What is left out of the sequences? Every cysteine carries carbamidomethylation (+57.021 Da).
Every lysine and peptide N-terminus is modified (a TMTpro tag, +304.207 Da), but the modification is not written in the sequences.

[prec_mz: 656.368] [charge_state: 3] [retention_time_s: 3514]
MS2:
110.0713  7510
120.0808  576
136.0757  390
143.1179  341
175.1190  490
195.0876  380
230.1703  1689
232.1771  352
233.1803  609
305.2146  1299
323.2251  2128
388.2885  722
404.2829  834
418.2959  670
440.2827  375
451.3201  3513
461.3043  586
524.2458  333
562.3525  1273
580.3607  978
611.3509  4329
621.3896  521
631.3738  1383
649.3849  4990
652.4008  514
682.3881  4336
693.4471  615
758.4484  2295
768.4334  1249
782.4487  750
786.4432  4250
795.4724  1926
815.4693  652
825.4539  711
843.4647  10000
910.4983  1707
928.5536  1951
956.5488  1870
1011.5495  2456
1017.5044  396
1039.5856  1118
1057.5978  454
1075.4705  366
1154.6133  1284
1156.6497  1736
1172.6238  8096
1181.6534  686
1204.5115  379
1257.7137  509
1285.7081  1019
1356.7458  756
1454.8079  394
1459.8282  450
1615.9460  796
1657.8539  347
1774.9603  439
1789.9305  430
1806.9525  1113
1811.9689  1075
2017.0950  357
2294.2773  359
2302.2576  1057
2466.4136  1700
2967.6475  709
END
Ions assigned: 110.0713 -> Imm-H | 195.0876 -> int(HG) | 305.2146 -> tag ion | 404.2829 -> b1 | 451.3201 -> y1 | 461.3043 -> b2 | 562.3525 -> b3 | 611.3509 -> y2 | 621.3896 -> a4 | 631.3738 -> b4-H2O | 649.3849 -> b4 | 682.3881 -> y3 | 758.4484 -> a5 | 768.4334 -> b5-H2O | 786.4432 -> b5 | 795.4724 -> y4 | 815.4693 -> a6 | 825.4539 -> b6-H2O | 843.4647 -> b6 | 910.4983 -> y5 | 928.5536 -> a7 | 956.5488 -> b7 | 1011.5495 -> y6 | 1039.5856 -> b8-H2O | 1057.5978 -> b8 | 1154.6133 -> b9-H2O | 1172.6238 -> b9 | 1181.6534 -> y8 | 1257.7137 -> a10 | 1285.7081 -> b10 | 1356.7458 -> b11
Top candidate: VGTSHGITDLACK
Estimated confidence: confident
Mods: only the fixed ones
Monoisotopic mass: 1966.0803 Da
Bonds covered: 12 of 12
Protein match: RCG21708, isoform CRA_a (Mettl27, A6J0G7)
Observed mass: 1966.082 Da

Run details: Sample: Rattus norvegicus. The sample: material: hippocampus; time: young adult (8 weeks old at start); tmt mix: ethanol gavage and water gavage rats; fraction: 6. Digestion enzyme: trypsin. The instrument in this experiment was Q Exactive HF.